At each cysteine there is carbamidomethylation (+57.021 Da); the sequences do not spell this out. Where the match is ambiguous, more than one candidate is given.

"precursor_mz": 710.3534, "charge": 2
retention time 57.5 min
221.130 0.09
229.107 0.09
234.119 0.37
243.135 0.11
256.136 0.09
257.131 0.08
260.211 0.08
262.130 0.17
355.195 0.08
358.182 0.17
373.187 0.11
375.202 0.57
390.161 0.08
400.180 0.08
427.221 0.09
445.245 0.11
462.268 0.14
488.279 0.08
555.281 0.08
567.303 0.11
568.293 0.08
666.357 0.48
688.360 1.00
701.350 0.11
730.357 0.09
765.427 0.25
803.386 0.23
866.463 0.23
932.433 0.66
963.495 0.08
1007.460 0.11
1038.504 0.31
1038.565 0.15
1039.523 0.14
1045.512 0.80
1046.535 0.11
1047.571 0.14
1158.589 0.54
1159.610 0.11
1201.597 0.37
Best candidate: NFLLEDPETVSR
Confidence: 90%
Other candidates: -
Mods: none; Error: -8.4 ppm; Cleavages seen: 5 of 11; Observed mass: 1418.692 Da; Residues whose order the peaks leave open: N1-L3, P7-E8, T9-R12
Marked peaks: a2 234.119, internal LE 243.135, b3-NH3 358.182, b3 375.202, y4-NH3 445.245, y4 462.268, b4 488.279, y6 688.360, precursor-H2O^2+ 701.350, y7 803.386, y8 932.433, y9 1045.512

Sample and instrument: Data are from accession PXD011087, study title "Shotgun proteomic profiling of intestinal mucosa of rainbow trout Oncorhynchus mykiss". Sample from Oncorhynchus mykiss. Sample details: material: posterior intestinal mucosa; treatment: Yersinia ruckeri biotype 2 (A7959-11) bath exposure; time: 3 days post exposure; extract: FASP tryptic digest. The protein sample was treated with trypsin for digestion. The mass spectrometer was TripleTOF 5600.